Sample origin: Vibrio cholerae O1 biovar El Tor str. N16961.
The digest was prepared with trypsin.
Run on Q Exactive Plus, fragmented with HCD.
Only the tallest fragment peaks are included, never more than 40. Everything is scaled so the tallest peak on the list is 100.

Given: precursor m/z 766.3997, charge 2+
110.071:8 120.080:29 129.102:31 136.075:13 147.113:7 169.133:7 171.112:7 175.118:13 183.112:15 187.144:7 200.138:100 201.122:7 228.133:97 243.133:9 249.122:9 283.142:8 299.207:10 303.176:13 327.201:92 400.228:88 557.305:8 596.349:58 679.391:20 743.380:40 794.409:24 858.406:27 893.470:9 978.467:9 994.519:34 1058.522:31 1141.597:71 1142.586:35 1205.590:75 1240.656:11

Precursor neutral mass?
The neutral mass is 1530.785 Da, from (m/z − 1.00728) × 2.

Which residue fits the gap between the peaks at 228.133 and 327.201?
The interval measures 99.068 and matches valine (V), residue mass 99.068.

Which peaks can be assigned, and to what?
175.12 (y1 +R), 303.18 (y3 +GA), 400.23 (y4 +P), 596.35 (y6 +PV), 743.38 (y7 +M(+15.99)), 858.41 (y8 +D), 1058.52 (y10 +TV), 1205.59 (y11 +F), 228.13 (b2 +NL), 327.20 (b3 +V), 794.41 (y8-CH4SO), 994.52 (y10-CH4SO), 1141.60 (y11-CH4SO), 1240.66 (y12-CH4SO), 557.31 (b5-H2O), 200.14 (a2), 299.21 (a3), 183.11 (internal TV-H2O), 201.12 (internal TV), 249.12 (internal FT), 120.08 (imm(F))

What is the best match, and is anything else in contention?
NLVFTVDM(+15.99)PVPGAR
Assignment confidence: firm, 99%

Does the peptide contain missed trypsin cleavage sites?
No missed cleavages.

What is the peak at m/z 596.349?
The ion at m/z 596.349 is y6, corresponding to the last 6 residues (PVPGAR), charge 1+.